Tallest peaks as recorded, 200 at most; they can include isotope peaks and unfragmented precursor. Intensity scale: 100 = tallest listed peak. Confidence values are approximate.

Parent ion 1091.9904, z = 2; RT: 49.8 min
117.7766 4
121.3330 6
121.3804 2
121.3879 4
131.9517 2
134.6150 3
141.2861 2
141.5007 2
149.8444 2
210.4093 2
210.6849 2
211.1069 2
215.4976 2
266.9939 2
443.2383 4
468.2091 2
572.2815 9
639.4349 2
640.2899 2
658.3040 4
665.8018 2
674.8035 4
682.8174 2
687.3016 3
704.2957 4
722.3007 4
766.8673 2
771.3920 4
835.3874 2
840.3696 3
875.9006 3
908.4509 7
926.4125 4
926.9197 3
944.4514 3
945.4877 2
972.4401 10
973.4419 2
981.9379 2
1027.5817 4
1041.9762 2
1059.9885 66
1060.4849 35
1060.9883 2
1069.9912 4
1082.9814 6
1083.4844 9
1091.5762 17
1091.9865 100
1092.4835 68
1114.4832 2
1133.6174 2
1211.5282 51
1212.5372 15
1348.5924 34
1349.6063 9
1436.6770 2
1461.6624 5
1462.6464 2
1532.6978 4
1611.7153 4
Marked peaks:
1091.99	precursor++
1092.48	precursor++ 13C
1059.99	precursor-CH4SO++
1211.53	y10
1060.48	precursor-CH4SO++ 13C
1348.59	y11
1212.54	y10 13C
972.44	b9
572.28	y5
1349.61	y11 13C
1083.48	precursor-H2O++ 13C
908.45	b9-CH4SO
1082.98	precursor-H2O++
1461.66	y12
1532.70	y13
674.80	y11++
658.30	b12-H2O++
926.41	y16++
704.30	b7-H2O
722.30	b7
771.39	b8-CH4SO
1611.72	b14
443.24	y4
875.90	y15++
944.45	a9
840.37	y14++
687.30	y6
926.92	y16++ 13C
981.94	y17-H2O++
1114.48	y9
766.87	y13++
665.80	y11-H2O++
1060.99	precursor-CH4SO++ 13C2
835.39	b8
973.44	b9 13C
Assignment: TTETAM(ox)AIHPTYYDENGPR
How sure: 99%
Close rivals: nothing close
Mods: oxidation on M6
Share of listed intensity explained: 86%
Bonds covered: 11 of 18
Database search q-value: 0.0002
Measured neutral mass: 2181.966 Da

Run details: The sample was prepared from Marchantia polymorpha. Conditions of this sample: run type: fraction series; material: thallus with rhizoids; pooled conditions: Tak-1, Tak-2, Mpfer-1, Mpmri-1; extract: strong cation exchange fractionation; fraction: SCX fraction 7. Protease used: trypsin. Spectra were acquired by HCD fragmentation; the instrument was Q Exactive Plus.